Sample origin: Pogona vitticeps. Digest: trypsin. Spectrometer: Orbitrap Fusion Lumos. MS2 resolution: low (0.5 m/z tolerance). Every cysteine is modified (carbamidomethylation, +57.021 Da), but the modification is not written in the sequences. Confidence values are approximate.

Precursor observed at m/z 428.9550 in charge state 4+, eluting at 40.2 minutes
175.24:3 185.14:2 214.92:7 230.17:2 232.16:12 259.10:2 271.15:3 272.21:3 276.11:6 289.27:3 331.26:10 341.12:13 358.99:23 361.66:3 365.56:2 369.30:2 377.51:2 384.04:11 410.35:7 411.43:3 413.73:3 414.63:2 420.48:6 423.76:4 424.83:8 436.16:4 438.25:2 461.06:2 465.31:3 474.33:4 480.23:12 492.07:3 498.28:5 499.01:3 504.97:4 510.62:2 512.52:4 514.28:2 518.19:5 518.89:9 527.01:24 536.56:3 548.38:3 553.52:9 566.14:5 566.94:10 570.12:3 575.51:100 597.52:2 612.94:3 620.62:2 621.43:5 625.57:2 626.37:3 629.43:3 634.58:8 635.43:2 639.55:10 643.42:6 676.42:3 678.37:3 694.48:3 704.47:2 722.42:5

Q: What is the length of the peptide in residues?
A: Length: 14 residues.

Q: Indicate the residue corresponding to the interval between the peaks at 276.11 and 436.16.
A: The observed gap, 160.05, agrees with the residue mass of cysteine (C) with carbamidomethylation, 160.03.

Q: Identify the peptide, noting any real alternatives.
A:
  CDCKPGYRFTPVGR, probability 99%

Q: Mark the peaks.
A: y_10++ at 575.51, y_9++ at 527.01, y_12+++ at 480.23, y_2 at 232.16, y_10+++ at 384.04, y_11++ at 639.55, y_3 at 331.26, b_2 at 276.11, b_3 at 436.16, y_1 at 175.24, y_6 at 676.42

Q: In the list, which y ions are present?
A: y1, y2, y3, y6, y9, y10, y11 and y12.

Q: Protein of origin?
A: Fibrillin-1 isoform X1 (FBN1, A0ABM5EYF8), residues 1882 to 1895.